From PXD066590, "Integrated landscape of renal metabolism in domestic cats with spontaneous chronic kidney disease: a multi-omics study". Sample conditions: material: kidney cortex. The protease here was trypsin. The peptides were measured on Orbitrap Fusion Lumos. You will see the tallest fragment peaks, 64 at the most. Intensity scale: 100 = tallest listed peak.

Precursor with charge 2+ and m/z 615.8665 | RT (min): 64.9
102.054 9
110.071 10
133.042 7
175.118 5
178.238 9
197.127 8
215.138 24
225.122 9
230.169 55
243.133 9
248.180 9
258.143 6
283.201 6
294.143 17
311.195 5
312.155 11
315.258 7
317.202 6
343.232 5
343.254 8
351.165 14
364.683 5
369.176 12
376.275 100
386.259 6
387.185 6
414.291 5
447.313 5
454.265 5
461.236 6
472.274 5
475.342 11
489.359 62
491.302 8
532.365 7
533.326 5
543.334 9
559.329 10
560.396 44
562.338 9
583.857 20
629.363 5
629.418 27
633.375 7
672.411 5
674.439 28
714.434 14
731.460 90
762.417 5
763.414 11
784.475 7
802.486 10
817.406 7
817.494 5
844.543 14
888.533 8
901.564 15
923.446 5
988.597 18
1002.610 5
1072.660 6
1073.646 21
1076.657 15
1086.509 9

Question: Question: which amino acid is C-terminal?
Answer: Lysine (K).

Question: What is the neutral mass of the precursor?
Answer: The m/z less the proton mass (1.00728), all multiplied by 2, is 1229.718 Da.

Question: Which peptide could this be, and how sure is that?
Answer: ELSGLGNALK[TMT6plex]
Probability: 0.99

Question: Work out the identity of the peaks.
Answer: 102.054 a1 | 215.138 a2 | 225.122 b2-H2O | 230.169 whole tag | 243.133 b2 | 258.143 LSG internal | 312.155 b3-H2O | 369.176 b4-H2O | 376.275 y1 | 387.185 b4 | 489.359 y2 | 560.396 y3 | 674.439 y4 | 714.434 y5-NH3 | 731.460 y5 | 844.543 y6 | 901.564 y7 | 988.597 y8

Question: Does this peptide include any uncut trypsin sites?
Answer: Missed cleavages: none.

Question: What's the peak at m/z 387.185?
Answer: m/z 387.185 is b4: the first 4 residues (ELSG), charge 1+.

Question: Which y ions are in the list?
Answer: y1, y2, y3, y4, y5, y6, y7 and y8.

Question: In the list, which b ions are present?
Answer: b2 and b4.